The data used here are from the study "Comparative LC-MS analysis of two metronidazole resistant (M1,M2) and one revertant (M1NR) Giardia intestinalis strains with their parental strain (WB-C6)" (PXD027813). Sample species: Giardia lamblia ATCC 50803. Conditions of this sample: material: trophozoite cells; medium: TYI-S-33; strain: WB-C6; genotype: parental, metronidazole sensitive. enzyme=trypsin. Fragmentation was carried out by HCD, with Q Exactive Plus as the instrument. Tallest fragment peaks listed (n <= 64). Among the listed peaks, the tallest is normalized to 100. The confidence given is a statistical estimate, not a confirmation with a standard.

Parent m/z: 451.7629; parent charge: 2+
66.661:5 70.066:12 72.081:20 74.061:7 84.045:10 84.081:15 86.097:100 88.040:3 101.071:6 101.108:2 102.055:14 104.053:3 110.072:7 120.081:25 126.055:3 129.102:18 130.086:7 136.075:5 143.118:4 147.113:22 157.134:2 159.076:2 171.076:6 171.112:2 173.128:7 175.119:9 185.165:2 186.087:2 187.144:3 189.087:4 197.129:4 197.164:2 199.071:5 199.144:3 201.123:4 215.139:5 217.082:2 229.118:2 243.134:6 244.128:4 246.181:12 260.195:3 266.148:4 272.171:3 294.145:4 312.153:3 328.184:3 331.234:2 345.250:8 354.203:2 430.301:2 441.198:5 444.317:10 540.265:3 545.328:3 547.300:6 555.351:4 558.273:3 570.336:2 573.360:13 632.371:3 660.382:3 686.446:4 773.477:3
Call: ESLEVVVK, almost certain
Precursor error: -0.9 ppm
Matched intensity: 67%
Bonds covered: 7 of 7
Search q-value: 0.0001
Assigned peaks: 86.097 -> imm. L/I | 147.113 -> y1 | 72.081 -> imm. V | 129.102 -> y1-H2O | 84.081 -> imm. K-NH3 | 102.055 -> a1 | 573.360 -> y5 | 246.181 -> y2 | 84.045 -> imm. E-H2O | 444.317 -> y4 | 345.250 -> y3 | 173.128 -> internal-SL-CO | 130.086 -> y1-NH3 | 243.134 -> internal-LE | 215.139 -> internal-LE-CO | 199.071 -> b2-H2O | 441.198 -> b4-H2O | 201.123 -> internal-SL | 555.351 -> y5-H2O | 189.087 -> a2 | 686.446 -> y6 | 312.153 -> b3-H2O | 540.265 -> b5-H2O | 773.477 -> y7 | 558.273 -> b5 | 328.184 -> internal-EVV | 199.144 -> internal-VV | 217.082 -> b2 | 229.118 -> internal-EV | 101.108 -> imm. K